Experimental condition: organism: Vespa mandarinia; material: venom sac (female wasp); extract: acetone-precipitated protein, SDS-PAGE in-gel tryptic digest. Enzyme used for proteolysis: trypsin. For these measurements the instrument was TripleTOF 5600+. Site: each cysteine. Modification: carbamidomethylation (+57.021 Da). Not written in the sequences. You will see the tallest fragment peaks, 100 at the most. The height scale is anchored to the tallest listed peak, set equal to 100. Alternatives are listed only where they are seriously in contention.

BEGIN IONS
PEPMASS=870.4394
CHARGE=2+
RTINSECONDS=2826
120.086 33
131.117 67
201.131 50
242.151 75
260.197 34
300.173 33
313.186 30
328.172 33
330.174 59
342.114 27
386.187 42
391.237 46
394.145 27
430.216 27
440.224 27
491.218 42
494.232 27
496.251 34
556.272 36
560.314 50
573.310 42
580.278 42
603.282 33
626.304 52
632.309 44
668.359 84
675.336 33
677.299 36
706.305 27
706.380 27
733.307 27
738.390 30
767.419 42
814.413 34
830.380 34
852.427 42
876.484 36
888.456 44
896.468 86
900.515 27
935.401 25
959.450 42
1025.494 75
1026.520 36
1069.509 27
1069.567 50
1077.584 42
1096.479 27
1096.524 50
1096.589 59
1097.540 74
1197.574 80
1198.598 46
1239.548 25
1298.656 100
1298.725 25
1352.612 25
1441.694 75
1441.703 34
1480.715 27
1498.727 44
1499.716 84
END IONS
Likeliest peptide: LQGPFTAEEVNYMLK
Assignment confidence: 0.90
PTMs: none
Elemental formula: C79H122N18O24S
Precursor mass error: +2.4 ppm
Intensity explained: 23%
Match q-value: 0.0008
Measured neutral mass: 1738.864 Da
Order not shown by the fragments: L1-Q2, P4-F5, V10-Y12, L14-K15
Annotation: 260.197: y2, 391.237: y3, 767.419: y6, 896.468: y7, 1025.494: y8, 1096.524: y9, 1197.574: y10, 1441.703: y12, 1498.727: y13, 242.151: b2, 440.224: y7-NH3^2+, 1480.715: y13-H2O